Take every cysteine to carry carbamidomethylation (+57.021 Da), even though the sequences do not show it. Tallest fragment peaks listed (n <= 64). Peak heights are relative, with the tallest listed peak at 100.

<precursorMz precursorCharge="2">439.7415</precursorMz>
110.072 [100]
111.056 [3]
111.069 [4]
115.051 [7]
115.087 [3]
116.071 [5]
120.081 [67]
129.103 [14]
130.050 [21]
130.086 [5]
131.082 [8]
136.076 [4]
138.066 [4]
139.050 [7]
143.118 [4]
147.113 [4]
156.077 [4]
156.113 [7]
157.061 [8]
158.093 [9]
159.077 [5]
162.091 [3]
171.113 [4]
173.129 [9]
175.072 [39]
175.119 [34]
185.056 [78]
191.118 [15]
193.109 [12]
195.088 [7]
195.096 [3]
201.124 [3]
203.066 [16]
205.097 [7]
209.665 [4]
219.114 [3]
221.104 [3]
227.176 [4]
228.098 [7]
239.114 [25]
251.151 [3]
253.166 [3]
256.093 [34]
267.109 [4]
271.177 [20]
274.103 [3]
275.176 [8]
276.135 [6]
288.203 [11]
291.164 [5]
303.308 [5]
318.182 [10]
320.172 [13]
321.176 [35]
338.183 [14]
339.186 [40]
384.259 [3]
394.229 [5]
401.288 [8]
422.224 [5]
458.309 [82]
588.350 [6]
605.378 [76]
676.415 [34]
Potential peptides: {"DSAFGLLR": "99%"}
PTMs: none
Calculated mass: 877.4658 Da
Precursor error: +3.0 ppm
Explained intensity: 59%
Protein: Serotransferrin (Tf, Q921I1)
Location: 316-323
Neutral mass: 877.468 Da
Order taken from the database: D1-S2
Peak labels: y4 at 458.31; b2-H2O at 185.06; y5 at 605.38; F immonium at 120.08; a2 at 175.07; y6 at 676.42; y1 at 175.12; b3-H2O at 256.09; y2-NH3 at 271.18; b2 at 203.07; internal AF-CO at 191.12; y2 at 288.20; internal FGL at 318.18; y1-NH3 at 158.09; internal SA-CO at 131.08; y3 at 401.29; internal FG at 205.10; internal AFG at 276.14; y5-NH3 at 588.35; internal SA at 159.08; internal LL at 227.18; internal GL-CO at 143.12; internal GL at 171.11; internal AF at 219.11; y3-NH3 at 384.26; b3 at 274.10

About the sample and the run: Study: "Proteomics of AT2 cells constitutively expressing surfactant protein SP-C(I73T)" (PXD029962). The sample originates from Mus musculus. The sample: strain: C57BL/6J; material: isolated lung alveolar type 2 cells; genotype: Sftpc I73T knock-in with Emc3 deletion in AT2 cells (I73T/CreERT;Emc3 flox/flox). The peptides come from proteins digested with trypsin. MS/MS on Q Exactive HF, fragmentation by HCD.